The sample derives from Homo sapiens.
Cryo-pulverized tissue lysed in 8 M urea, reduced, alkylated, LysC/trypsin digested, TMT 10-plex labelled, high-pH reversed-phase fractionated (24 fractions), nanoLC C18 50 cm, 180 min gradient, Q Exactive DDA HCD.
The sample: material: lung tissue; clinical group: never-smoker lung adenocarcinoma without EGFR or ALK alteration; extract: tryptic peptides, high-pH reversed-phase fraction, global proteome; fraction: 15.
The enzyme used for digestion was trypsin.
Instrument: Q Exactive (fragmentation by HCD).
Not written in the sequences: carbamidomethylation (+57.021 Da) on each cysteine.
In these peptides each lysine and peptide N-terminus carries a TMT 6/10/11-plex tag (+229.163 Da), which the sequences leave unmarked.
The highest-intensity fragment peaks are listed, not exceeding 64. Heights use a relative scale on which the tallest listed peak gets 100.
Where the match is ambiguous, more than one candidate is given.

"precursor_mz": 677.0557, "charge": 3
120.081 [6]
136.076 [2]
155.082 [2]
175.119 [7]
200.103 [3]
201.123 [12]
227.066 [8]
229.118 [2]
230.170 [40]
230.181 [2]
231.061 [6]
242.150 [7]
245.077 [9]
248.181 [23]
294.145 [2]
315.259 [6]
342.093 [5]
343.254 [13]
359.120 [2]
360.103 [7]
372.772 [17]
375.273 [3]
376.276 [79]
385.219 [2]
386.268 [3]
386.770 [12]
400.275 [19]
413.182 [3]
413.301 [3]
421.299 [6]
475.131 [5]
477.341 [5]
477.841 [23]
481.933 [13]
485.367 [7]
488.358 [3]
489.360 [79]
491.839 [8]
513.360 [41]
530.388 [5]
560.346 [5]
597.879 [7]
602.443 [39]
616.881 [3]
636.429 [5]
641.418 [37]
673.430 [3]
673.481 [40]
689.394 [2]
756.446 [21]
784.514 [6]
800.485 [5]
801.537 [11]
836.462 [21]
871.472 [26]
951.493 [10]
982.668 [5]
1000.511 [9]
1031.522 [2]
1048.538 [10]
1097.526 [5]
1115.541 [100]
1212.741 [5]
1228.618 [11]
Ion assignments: 376.276 -> y1, 489.360 -> y2, 602.443 -> y3, 673.481 -> y4, 801.537 -> y5, 343.254 -> b1, 400.275 -> b2, 513.360 -> b3, 641.418 -> b4, 756.446 -> b5, 871.472 -> b6, 1000.511 -> b7, 1115.541 -> b8, 1228.618 -> b9, 784.514 -> y5-17, 1097.526 -> b8-18, 315.259 -> a1, 485.367 -> a3, 200.103 -> int(QA), 201.123 -> int(DL-28), 227.066 -> int(DE-18), 229.118 -> int(DL), 231.061 -> int(DD), 242.150 -> int(LQ), 245.077 -> int(DE), 342.093 -> int(DDE-18), 359.120 -> int(QDD), 360.103 -> int(DDE), 475.131 -> int(DDED), 230.170 -> whole tag
Best candidate: LGLQDDEDLQALLK [0.99]
PTMs: only the fixed ones | Precursor error: -2.8 ppm | Cleavages seen: 13 of 13 | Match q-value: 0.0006 | Taxon: Homo sapiens | Observed mass: 2028.145 Da | Order not fixed by the main ion series: none